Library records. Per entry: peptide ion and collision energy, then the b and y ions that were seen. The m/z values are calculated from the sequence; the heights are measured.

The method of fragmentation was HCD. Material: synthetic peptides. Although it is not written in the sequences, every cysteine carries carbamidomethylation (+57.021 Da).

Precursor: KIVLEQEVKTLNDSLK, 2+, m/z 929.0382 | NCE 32
{147.113, 47}(y1) {242.186, 21}(b2) {260.197, 23}(y2) {341.255, 56}(b3)
{347.229, 68}(y3) {454.339, 41}(b4) {462.256, 26}(y4) {576.299, 48}(y5)
{583.381, 45}(b5) {689.383, 40}(y6) {702.372, 18}(y12^2+) {711.440, 16}(b6)
{758.914, 39}(y13^2+) {790.430, 97}(y7) {799.443, 14}(b14^2+) {808.449, 100}(y14^2+)
{840.483, 38}(b7) {864.991, 24}(y15^2+) {918.525, 94}(y8) {939.551, 51}(b8)
{1017.594, 61}(y9) {1067.646, 18}(b9) {1146.636, 53}(y10) {1274.695, 64}(y11)
{1403.738, 80}(y12) {1510.848, 11}(b13) {1516.822, 66}(y13) {1615.890, 24}(y14)

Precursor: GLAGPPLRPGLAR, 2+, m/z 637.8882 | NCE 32
{171.113, 36}(b2) {175.119, 100}(y1) {242.150, 21}(b3) {246.156, 7}(y2)
{299.171, 20}(b4) {396.224, 3}(b5) {416.262, 2}(y4) {488.806, 36}(y9^2+)
{513.314, 50}(y5) {517.317, 26}(y10^2+) {552.835, 30}(y11^2+) {606.361, 4}(b7)
{609.378, 8}(y12^2+) {762.462, 26}(b8) {859.515, 6}(b9) {879.552, 4}(y8)
{976.605, 2}(y9) {1029.620, 7}(b11) {1100.657, 51}(b12)

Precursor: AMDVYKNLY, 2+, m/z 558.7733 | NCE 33
{182.081, 70}(y1) {203.085, 56}(b2) {295.165, 10}(y2) {318.112, 100}(b3)
{409.208, 6}(y3) {417.180, 17}(b4) {537.303, 45}(y4) {580.244, 8}(b5)
{700.366, 55}(y5) {708.339, 3}(b6) {799.435, 16}(y6) {822.381, 30}(b7)
{914.462, 34}(y7) {935.466, 13}(b8)

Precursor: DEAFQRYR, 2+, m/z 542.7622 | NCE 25
{175.119, 9}(y1) {245.077, 11}(b2) {311.675, 1}(y4^2+) {316.114, 8}(b3)
{338.182, 4}(y2) {385.209, 1}(y5^2+) {420.727, 38}(y6^2+) {463.182, 1}(b4)
{485.249, 100}(y7^2+) {494.283, 1}(y3) {622.342, 1}(y4) {747.342, 2}(b6)
{769.410, 1}(y5) {910.405, 3}(b7)

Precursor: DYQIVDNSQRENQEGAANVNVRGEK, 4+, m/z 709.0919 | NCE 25
{147.113, 4}(y1) {279.098, 16}(b2) {407.156, 26}(b3) {520.240, 13}(b4)
{557.802, 7}(y11^2+) {590.966, 3}(y16^3+) {622.323, 6}(y12^2+) {633.652, 5}(y17^3+)
{662.663, 6}(y18^3+) {686.352, 3}(y13^2+) {700.677, 15}(y19^3+) {702.389, 6}(y6)
{739.020, 63}(y20^3+) {772.043, 100}(y21^3+) {809.737, 88}(y22^3+) {852.423, 48}(y23^3+)
{853.404, 5}(b23^3+) {915.501, 4}(y8) {1050.512, 3}(y19^2+)

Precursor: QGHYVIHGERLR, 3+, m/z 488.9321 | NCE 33
{175.119, 29}(y1) {186.087, 3}(b2) {222.656, 3}(y3^2+) {288.203, 3}(y2)
{315.688, 5}(y5^2+) {323.146, 4}(b3) {384.217, 23}(y6^2+) {440.759, 34}(y7^2+)
{444.304, 2}(y3) {490.293, 58}(y8^2+) {571.825, 100}(y9^2+) {585.278, 3}(b5)
{630.368, 9}(y5) {640.355, 35}(y10^2+) {645.839, 3}(b11^2+) {668.865, 8}(y11^2+)
{698.362, 2}(b6) {767.427, 4}(y6)

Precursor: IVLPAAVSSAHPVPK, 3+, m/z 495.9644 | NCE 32
{147.113, 14}(y1) {213.160, 100}(b2) {244.166, 68}(y2) {326.244, 6}(b3)
{343.234, 2}(y3) {411.727, 5}(y8^2+) {440.287, 19}(y4) {461.261, 4}(y9^2+)
{496.780, 15}(y10^2+) {532.298, 12}(y11^2+) {572.330, 3}(b12^2+) {577.346, 7}(y5)
{580.825, 61}(y12^2+) {637.367, 18}(y13^2+) {648.383, 4}(y6) {735.415, 10}(y7)
{822.447, 43}(y8) {921.515, 18}(y9) {992.552, 19}(y10) {1063.589, 15}(y11)
{1160.642, 5}(y12)

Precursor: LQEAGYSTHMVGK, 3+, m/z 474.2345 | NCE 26
{147.113, 20}(y1) {204.134, 55}(y2) {242.150, 70}(b2) {286.155, 6}(y5^2+)
{303.203, 26}(y3) {336.679, 3}(y6^2+) {371.193, 10}(b3) {380.195, 16}(y7^2+)
{434.243, 22}(y4) {461.726, 23}(y8^2+) {490.237, 55}(y9^2+) {525.755, 76}(y10^2+)
{571.302, 26}(y5) {590.277, 100}(y11^2+) {654.306, 22}(y12^2+) {672.350, 27}(y6)
{759.382, 54}(y7) {922.445, 11}(y8) {979.467, 25}(y9) {1050.504, 9}(y10)

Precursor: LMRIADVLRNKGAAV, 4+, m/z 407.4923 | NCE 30
{118.086, 18}(y1) {189.123, 12}(y2) {201.120, 3}(b3^2+) {245.132, 1}(b2)
{401.233, 6}(b3) {414.756, 7}(y8^2+) {461.612, 9}(y13^3+) {464.290, 17}(y9^2+)
{480.282, 3}(b13^3+) {505.293, 100}(y14^3+) {521.804, 8}(y10^2+) {557.322, 3}(y11^2+)
{613.864, 3}(y12^2+) {700.381, 7}(b6) {719.919, 3}(b13^2+)

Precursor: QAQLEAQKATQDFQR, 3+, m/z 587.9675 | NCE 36
{175.119, 46}(y1) {200.103, 48}(b2) {328.162, 14}(b3) {450.246, 35}(y3)
{497.259, 18}(y8^2+) {561.289, 17}(y9^2+) {565.273, 33}(y4) {596.807, 20}(y10^2+)
{693.331, 42}(y5) {794.379, 84}(y6) {865.416, 100}(y7) {993.511, 43}(y8)

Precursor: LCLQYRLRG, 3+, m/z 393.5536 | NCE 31
{232.140, 1}(y2) {251.166, 1}(y4^2+) {274.122, 6}(b2) {332.698, 2}(y5^2+)
{345.224, 3}(y3) {396.727, 6}(y6^2+) {453.269, 44}(y7^2+) {501.326, 1}(y4)
{533.285, 100}(y8^2+) {664.389, 1}(y5) {792.448, 1}(y6) {834.429, 1}(b6)